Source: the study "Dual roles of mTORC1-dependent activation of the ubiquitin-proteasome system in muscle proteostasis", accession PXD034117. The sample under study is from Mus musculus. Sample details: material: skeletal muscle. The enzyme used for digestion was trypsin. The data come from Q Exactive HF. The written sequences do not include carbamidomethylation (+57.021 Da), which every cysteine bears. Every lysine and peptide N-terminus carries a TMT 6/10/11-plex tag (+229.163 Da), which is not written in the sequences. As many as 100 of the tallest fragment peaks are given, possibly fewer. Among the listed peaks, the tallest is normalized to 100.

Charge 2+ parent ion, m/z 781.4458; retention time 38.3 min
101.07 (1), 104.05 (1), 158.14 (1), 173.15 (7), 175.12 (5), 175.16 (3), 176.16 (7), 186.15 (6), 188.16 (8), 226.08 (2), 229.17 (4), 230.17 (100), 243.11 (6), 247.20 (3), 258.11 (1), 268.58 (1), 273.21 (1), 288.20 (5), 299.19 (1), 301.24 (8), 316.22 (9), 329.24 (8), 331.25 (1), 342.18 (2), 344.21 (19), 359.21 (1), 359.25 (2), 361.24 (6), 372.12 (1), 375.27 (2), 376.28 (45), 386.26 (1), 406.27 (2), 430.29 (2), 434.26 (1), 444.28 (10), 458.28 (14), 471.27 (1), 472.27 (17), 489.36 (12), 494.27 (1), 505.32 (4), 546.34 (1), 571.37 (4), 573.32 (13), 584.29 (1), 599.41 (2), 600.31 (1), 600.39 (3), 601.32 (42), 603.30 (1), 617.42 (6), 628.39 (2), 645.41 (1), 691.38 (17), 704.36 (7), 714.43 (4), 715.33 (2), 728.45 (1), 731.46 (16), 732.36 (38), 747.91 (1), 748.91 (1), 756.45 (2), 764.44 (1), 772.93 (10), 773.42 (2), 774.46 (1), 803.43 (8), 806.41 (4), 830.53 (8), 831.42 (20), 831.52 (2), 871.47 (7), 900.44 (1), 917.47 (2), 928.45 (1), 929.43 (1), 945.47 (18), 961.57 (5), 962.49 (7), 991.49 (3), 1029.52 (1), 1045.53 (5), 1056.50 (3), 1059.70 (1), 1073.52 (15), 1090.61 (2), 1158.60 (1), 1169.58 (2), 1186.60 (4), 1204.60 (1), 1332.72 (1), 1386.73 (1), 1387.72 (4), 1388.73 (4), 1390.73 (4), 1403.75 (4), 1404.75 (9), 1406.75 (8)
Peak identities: y1 +K = 376.28, y2 +I = 489.36, y3 +Q = 617.42, y4 +N = 731.46, y5 +V = 830.53, y6 +M = 961.57, y7 +E = 1090.61, b1 +N = 344.21, b2 +Q = 472.27, b3 +E = 601.32, b4 +M = 732.36, b5 +V = 831.42, b6 +N = 945.47, b7 +Q = 1073.52, b8 +I = 1186.60, y1-NH3 = 359.25, y3-H2O = 599.41, y3-NH3 = 600.39, y4-NH3 = 714.43, b3-NH3 = 584.29, b4-NH3 = 715.33, b6-NH3 = 928.45, b7-NH3 = 1056.50, b8-NH3 = 1169.58, a1 = 316.22, a2 = 444.28, a3 = 573.32, a4 = 704.36, a5 = 803.43, a6 = 917.47, a7 = 1045.53, prec-NH3 2+ = 772.93, int. NQ = 243.11, int. QE = 258.11, int. VNQ = 342.18, imm Q = 101.07, imm M = 104.05, cleaved tag = 230.17
Possible sequences:
1. NQEMVNQIK (confidence 99%)
Calculated mass: 1560.8700 Da; Intensity explained: 68%; Cleavages seen: 8 of 8; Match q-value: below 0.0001; From protein: Nebulin (Neb, A0A571BF58); Residues: 5104-5112; Protein's organism: Mus musculus